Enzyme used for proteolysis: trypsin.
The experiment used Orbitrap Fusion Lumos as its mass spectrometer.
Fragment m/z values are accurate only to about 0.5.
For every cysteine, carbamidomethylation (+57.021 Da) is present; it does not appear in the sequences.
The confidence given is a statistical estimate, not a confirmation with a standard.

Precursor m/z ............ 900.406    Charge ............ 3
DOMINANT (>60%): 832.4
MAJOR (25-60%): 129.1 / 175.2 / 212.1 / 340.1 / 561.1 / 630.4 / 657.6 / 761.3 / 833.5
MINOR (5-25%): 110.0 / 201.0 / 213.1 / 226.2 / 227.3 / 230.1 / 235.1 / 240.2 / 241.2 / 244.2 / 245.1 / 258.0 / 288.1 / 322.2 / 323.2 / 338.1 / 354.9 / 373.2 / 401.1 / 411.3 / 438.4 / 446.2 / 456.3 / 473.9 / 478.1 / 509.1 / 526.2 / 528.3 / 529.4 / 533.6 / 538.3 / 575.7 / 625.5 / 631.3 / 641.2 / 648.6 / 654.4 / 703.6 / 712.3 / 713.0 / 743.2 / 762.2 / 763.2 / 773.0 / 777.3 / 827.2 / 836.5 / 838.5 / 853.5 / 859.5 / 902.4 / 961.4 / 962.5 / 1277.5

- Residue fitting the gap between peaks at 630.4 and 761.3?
  It works out to 130.9, which fits methionine (M) (residue mass 131.0).

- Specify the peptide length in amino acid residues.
  Number of residues: 23.

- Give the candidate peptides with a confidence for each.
  1) EKDSPHM[Oxidation]QDPNQADEEAMTQIIR (confidence 0.98)

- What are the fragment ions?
  Imm-H at 110.0; y1 at 175.2; y3++ at 201.0; a2 at 230.1; b2-H2O at 240.2; b2 at 258.0; y2 at 288.1; b3-H2O at 354.9; b3 at 373.2; y3 at 401.1; y5 at 630.4; y5 isotope at 631.3; b11++ at 648.6; b12++ at 712.3; y6 at 761.3; y6 isotope at 762.2; y7 at 832.4; y7 isotope at 833.5; y8 at 961.4